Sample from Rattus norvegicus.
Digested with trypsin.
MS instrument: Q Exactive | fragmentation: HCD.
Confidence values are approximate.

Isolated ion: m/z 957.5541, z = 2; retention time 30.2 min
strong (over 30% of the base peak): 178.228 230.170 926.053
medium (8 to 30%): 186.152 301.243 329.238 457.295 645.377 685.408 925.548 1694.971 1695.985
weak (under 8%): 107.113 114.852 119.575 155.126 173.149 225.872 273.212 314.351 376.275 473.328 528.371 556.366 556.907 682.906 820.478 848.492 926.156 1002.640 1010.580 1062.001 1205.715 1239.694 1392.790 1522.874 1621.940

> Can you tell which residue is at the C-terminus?
Lysine, i.e. K.

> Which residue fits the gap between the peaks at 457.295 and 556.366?
It works out to 99.071, which fits valine (V) (residue mass 99.068).

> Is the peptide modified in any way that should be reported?
Yes, modified as follows: a TMT 6/10/11-plex tag on the N-terminus, a TMT 6/10/11-plex tag on K6, oxidation on M9 and a TMT 6/10/11-plex tag on K10.

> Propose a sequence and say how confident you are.
[TMT6plex]-VQVEYK[TMT6plex]GEM[Oxidation]K[TMT6plex]
Probability: 0.99

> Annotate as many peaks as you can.
- 376.275: y1
- 329.238: b1
- 457.295: b2
- 556.366: b3
- 685.408: b4
- 1205.715: b6
- 645.377: y4-CH4SO
- 1002.640: y5-CH4SO
- 301.243: a1
- 528.371: a3
- 925.548: p-CH4SO 2+
- 230.170: cleaved tag

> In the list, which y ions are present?
y1.

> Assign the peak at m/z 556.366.
m/z: 556.366 | Ion: b3 | Description: the first 3 residues (VQV), charge 1+